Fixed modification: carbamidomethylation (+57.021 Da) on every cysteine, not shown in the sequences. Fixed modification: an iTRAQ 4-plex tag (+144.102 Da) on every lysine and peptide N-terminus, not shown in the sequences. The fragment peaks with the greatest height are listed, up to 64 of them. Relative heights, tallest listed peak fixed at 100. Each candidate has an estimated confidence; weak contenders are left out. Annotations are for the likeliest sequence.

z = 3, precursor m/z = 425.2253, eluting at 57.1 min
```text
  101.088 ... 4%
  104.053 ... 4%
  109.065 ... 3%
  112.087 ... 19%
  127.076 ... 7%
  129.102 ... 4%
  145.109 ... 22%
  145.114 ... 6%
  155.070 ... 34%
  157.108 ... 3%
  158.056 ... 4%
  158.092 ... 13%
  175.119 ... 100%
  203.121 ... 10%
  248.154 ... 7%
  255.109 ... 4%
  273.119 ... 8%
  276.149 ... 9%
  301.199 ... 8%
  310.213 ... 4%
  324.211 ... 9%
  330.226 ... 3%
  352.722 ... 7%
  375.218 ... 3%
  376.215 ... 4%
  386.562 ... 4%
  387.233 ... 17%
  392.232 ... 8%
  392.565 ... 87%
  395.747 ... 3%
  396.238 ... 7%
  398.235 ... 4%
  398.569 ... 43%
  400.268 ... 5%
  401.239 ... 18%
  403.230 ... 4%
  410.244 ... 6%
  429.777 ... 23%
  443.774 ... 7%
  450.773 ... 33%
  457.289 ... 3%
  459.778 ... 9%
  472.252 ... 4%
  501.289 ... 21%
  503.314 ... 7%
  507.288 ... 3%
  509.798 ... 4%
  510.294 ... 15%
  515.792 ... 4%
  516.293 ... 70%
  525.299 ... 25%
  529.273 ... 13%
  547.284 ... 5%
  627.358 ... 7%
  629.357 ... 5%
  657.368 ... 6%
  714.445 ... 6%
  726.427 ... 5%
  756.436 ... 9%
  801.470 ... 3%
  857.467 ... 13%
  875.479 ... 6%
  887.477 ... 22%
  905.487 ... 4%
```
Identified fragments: 104.053: immonium M, 112.087: immonium R-NH3, 145.109: intact tag, 157.108: y_1-H2O, 158.092: y_1-NH3, 175.119: y_1, 248.154: a_1, 273.119: y_2-NH3, 276.149: b_1, 324.211: b_3(2+), 330.226: int. KG, 352.722: b_4(2+), 375.218: b_2, 387.233: b_5-H3PO4(2+), 392.565: precursor-H3PO4(3+), 401.239: y_6-H3PO4(2+), 403.230: y_3, 443.774: b_6-H3PO4(2+), 450.773: y_7-H3PO4(2+), 472.252: y_4-H3PO4, 501.289: b_7-H3PO4(2+), 529.273: y_5-H3PO4, 801.470: y_6-H3PO4
Candidate: MVKGS(ph)IDR
Confidence in the match: 0.99
Competing matches: -
Modified residues: phosphorylation on S5; Molecular formula: C45[13C]6H93N14[15N]2O17PS; Calculated monoisotopic mass: 1272.6505 Da; Precursor mass error: +2.8 ppm; Backbone bonds with an ion: 6 of 7; Protein's organism: Mus musculus; Measured neutral mass: 1272.654 Da; Order taken from the database: I6-D7

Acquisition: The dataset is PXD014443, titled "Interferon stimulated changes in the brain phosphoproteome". Organism: Mus musculus. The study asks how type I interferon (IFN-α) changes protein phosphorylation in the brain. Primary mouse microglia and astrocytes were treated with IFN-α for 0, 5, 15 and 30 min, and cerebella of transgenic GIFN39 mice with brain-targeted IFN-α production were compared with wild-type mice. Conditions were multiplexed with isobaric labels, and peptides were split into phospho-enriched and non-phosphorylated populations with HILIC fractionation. Sample details: material: primary astrocytes; extract: singly phosphorylated peptides; fraction: 2. Proteins were subjected to digestion with trypsin. Mass spectrometer: Q Exactive.